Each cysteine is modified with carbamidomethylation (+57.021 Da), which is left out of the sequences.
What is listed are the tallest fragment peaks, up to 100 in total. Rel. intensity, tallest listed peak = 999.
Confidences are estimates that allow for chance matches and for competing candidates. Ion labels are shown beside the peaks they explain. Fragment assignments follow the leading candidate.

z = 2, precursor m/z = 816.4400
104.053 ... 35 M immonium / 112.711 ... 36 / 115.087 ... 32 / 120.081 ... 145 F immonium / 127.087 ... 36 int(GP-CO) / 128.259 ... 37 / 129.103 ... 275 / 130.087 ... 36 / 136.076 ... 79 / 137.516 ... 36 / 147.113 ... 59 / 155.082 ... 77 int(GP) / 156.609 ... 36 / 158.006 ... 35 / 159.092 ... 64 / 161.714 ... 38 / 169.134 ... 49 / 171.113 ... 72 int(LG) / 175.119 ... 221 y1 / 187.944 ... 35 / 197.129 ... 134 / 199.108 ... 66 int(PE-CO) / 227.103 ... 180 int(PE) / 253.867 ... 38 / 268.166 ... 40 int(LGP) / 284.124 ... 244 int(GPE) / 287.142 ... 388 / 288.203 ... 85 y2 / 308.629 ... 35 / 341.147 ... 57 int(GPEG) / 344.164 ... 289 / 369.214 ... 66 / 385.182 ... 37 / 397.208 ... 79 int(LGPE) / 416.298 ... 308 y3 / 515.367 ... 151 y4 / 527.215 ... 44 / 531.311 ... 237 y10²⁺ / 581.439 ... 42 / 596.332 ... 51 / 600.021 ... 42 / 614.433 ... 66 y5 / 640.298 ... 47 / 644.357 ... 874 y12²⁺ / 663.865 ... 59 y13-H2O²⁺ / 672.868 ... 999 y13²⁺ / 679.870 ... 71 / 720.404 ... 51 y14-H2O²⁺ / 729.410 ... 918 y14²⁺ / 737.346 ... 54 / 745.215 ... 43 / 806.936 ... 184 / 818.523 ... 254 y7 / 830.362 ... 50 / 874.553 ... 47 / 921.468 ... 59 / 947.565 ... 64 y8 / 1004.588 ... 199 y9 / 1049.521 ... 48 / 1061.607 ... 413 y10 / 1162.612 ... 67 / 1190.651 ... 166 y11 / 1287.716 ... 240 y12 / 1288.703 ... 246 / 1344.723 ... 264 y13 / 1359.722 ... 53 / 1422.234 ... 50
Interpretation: (+43.01)-MLGPEGGEGFVVKLR, probability 90%
Chemical formula: C72H118N20O21S
Precursor mass error: +9.4 ppm
Species: Homo sapiens
Observed mass: 1630.865 Da

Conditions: Sample source (organism): Homo sapiens. Sample details: strain: K562; material: cytoplasmic fraction; extract: total protein; method: nanoLC-MS/MS Q Exactive Plus, data-dependent; fraction: unfractionated. Proteins were digested with trypsin. The spectra were recorded with HCD fragmentation.